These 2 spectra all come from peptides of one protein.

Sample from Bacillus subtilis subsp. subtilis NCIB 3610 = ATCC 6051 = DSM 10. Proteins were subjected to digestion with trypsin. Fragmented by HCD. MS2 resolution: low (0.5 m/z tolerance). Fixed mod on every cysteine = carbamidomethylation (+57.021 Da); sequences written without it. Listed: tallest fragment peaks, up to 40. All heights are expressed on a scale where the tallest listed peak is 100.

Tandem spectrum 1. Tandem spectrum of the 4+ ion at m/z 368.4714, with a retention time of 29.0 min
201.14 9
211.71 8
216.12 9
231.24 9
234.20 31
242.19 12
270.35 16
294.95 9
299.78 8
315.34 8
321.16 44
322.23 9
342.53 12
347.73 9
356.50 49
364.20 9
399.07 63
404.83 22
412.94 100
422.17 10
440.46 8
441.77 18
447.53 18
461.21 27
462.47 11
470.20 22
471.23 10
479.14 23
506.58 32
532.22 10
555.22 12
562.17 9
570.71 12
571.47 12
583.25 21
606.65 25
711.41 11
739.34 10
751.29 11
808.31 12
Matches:
#1 LKAELRLPAGTSSK - confident
Annotation: 234.20 is y2 | 321.16 is y3 | 422.17 is y4 | 211.71 is y4 2+ | 479.14 is y5 | 242.19 is b2 | 555.22 is b5 | 711.41 is b6 | 356.50 is b6 2+ | 412.94 is b7 2+ | 216.12 is y2-H2O | 532.22 is y6-H2O | 315.34 is y7-H2O 2+ | 461.21 is b8 2+ or y5-H2O | 364.20 is p-H2O 4+

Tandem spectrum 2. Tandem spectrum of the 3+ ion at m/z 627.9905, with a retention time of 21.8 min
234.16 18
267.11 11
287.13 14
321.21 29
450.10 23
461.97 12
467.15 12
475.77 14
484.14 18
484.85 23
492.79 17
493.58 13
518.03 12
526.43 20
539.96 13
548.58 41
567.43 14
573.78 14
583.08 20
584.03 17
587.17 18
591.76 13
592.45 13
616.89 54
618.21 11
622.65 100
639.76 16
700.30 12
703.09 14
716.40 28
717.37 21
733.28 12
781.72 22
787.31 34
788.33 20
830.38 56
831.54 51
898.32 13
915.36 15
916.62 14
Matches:
#1 FRELAVNHQSLHESSK - confident
Annotation: 234.16 is y2 | 321.21 is y3 | 450.10 is y4 | 587.17 is y5 | 700.30 is y6 | 787.31 is y7 | 915.36 is y8 | 830.38 is b7 | 548.58 is b9 2+ | 591.76 is b10 2+ | 898.32 is y8-NH3 | 484.14 is b8 2+ or y13 3+ | 716.40 is b6 or y13-H2O 2+ | 788.33 is y7 M+1

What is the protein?
Uncharacterized protein YxbC (yxbC, P46327).

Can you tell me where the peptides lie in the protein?
LKAELRLPAGTSSK (117-130), FRELAVNHQSLHESSK (262-277).

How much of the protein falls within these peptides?
Residues covered: 30; residues in the protein: 330; coverage: 9%.